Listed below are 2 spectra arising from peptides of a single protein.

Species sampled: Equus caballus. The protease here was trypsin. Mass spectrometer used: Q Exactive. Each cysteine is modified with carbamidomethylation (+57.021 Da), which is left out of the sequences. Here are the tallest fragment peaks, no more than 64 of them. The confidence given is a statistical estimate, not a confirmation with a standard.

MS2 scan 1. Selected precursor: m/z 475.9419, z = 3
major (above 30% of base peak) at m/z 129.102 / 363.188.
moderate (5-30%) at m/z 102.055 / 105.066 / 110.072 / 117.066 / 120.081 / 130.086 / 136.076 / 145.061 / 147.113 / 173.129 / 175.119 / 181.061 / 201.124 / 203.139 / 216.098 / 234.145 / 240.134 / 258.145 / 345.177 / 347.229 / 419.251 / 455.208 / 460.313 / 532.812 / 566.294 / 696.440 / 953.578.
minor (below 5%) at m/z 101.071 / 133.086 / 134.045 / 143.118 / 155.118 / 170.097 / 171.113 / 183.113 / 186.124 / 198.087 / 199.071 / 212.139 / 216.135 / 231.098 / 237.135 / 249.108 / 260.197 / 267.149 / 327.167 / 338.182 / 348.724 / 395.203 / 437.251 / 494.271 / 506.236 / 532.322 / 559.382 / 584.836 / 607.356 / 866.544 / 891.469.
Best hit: GSISQSGIHVLSIK
Conf.: 0.99
Fragment ions: 147.113 -> y1, 260.197 -> y2, 347.229 -> y3, 460.313 -> y4, 559.382 -> y5, 696.440 -> y6, 348.724 -> y6(2+), 866.544 -> y8, 953.578 -> y9, 584.836 -> y11(2+), 145.061 -> b2, 258.145 -> b3, 345.177 -> b4, 129.102 -> y1-H2O, 130.086 -> y1-NH3, 532.322 -> y10-H2O(2+), 532.812 -> y10-NH3(2+), 240.134 -> b3-H2O, 327.167 -> b4-H2O, 117.066 -> a2, 395.203 -> SGIH internal, 437.251 -> HVLS internal, 101.071 -> Q immonium, 110.072 -> H immonium

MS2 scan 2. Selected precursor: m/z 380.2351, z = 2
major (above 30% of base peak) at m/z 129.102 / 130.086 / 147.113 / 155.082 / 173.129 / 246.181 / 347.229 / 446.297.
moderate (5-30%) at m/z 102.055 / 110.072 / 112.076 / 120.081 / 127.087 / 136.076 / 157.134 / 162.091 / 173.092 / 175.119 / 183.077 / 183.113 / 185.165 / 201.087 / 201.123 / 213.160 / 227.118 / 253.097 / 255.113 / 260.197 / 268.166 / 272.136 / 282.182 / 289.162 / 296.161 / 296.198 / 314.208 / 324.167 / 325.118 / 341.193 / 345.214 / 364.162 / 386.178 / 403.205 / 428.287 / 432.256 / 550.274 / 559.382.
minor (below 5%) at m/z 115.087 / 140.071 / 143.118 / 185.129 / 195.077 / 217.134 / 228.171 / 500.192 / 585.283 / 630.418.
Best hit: EAIVTVK
Conf.: 0.99
Fragment ions: 147.113 -> y1, 246.181 -> y2, 347.229 -> y3, 446.297 -> y4, 559.382 -> y5, 630.418 -> y6, 201.087 -> b2, 129.102 -> y1-H2O, 130.086 -> y1-NH3, 228.171 -> y2-H2O, 428.287 -> y4-H2O, 183.077 -> b2-H2O, 296.161 -> b3-H2O, 102.055 -> a1, 173.092 -> a2, 157.134 -> AI-CO internal, 173.129 -> VT-CO internal, 183.113 -> VT-H2O internal, 185.129 -> AI internal, 185.165 -> IV-CO internal, 201.123 -> VT internal, 213.160 -> IV internal, 296.198 -> IVT-H2O internal, 314.208 -> IVT internal

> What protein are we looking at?
Pregnancy zone protein (LOC100061763, F6REX3).

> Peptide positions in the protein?
GSISQSGIHVLSIK (501-514), EAIVTVK (1280-1286).

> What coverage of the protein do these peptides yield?
1% coverage, from 21 of 1477 residues.